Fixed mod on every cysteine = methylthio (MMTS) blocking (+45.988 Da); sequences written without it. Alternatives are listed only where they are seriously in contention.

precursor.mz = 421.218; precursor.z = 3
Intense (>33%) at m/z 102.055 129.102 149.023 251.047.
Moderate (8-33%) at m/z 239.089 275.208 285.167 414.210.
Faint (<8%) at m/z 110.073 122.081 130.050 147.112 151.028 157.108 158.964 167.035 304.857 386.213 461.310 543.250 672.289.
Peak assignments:
* 102.055 = imm E
* 129.102 = y1-18
* 147.112 = y1
* 275.208 = y2
* 285.167 = b2
* 386.213 = a3
* 414.210 = b3
* 461.310 = y4
* 543.250 = b4
* 672.289 = b5
Possible peptides:
#1 RQEEEESVKK (confidence 0.99)
PTMs: none; Formula: C51H88N16O21; Calculated monoisotopic mass: 1260.6310 Da; Neutral mass: 1260.632 Da; Order not fixed by the main ion series: R1-Q2, S7-V8

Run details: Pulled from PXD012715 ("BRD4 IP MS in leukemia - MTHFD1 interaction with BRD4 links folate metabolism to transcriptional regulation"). The sample derives from Homo sapiens. Experimental condition: strain: MV4-11; material: nuclear extract of leukemia cells; treatment: anti-BRD4 pull-down; extract: BRD4 immunopurification, on-bead digest. Protein cleavage by trypsin. Spectra were recorded on Q Exactive using HCD fragmentation.